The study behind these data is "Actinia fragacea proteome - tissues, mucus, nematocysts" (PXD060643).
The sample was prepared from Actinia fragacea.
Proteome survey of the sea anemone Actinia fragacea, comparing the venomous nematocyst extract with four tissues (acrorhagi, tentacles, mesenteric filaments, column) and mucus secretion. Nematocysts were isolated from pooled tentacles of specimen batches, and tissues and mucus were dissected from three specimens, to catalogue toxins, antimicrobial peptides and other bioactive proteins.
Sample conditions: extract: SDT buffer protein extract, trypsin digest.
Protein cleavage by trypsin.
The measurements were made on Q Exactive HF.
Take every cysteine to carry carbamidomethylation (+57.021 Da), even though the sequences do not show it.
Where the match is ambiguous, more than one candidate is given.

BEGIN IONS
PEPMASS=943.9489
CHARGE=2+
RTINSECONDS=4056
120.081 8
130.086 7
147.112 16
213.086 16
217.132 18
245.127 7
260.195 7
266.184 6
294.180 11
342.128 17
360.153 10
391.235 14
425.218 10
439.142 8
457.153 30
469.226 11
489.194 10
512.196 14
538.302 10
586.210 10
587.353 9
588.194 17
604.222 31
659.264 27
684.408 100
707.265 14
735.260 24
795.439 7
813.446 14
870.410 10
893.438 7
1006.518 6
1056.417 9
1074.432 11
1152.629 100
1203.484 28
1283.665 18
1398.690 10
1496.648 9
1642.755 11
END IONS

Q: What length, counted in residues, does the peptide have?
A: 16 residues long.

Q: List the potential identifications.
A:
#1 FPDEDMPLEEPPVMIK | 99%

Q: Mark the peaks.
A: y1 (147.11), y2 (260.20), y3 (391.24), y5 (587.35), y6 (684.41), y7 (813.45), y10 (1152.63), y11 (1283.67), y12 (1398.69), y14 (1642.76), y15 2+ (870.41), b2 (245.13), b3 (360.15), b4 (489.19), b5 (604.22), b6 (735.26), b9 (1074.43), b10 (1203.48), b13 (1496.65), y1-NH3 (130.09), y7-H2O (795.44), b5-H2O (586.21), b9-H2O (1056.42), a2 (217.13), a6 (707.27), internal PD (213.09), internal PPV (294.18), internal PDE (342.13), internal PPVM (425.22), internal PDED (457.15), internal PLEE (469.23), internal PPVMI (538.30), internal PDEDM (588.19), immonium F (120.08)

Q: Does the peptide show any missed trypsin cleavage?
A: No site was missed.

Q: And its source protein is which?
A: Reticulocalbin-2-like (LOC116288785, A0A6P8HFX3, Actinia tenebrosa), residues 319 to 334.